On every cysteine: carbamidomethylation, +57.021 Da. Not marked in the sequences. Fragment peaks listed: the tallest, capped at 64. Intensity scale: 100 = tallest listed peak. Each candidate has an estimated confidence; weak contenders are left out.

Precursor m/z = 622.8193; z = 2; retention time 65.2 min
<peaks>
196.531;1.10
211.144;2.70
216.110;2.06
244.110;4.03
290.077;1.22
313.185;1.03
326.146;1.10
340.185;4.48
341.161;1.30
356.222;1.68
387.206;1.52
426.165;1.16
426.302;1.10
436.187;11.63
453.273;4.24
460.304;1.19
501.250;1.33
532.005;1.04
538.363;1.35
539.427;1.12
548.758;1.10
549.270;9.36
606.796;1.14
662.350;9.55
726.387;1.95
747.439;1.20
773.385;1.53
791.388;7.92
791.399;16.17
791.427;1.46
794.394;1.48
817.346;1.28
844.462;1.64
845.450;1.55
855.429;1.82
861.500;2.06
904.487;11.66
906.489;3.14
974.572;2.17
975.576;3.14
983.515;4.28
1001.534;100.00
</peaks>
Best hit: GWPLELLCEK
Chance of being right: 0.65
Alternative assignments: GWPLELICEK - 0.30
Neutral mass: 1243.624 Da
Ion assignments (first sequence): 436.19 -> y3, 549.27 -> y4, 662.35 -> y5, 791.40 -> y6, 904.49 -> y7, 1001.53 -> y8, 244.11 -> b2, 341.16 -> b3, 773.39 -> y6-H2O, 983.52 -> y8-H2O, 211.14 -> internal-PL, 340.19 -> internal-PLE, 387.21 -> internal-LLC, 453.27 -> internal-PLEL, 726.39 -> internal-PLELLC

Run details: Origin (species): Homo sapiens. Sample conditions: strain: FreeStyle 293-F; material: cells; treatment: biotinylated GCGR antagonist; dose: 1 µM; time: 10 min. Digestion of the proteins employed trypsin.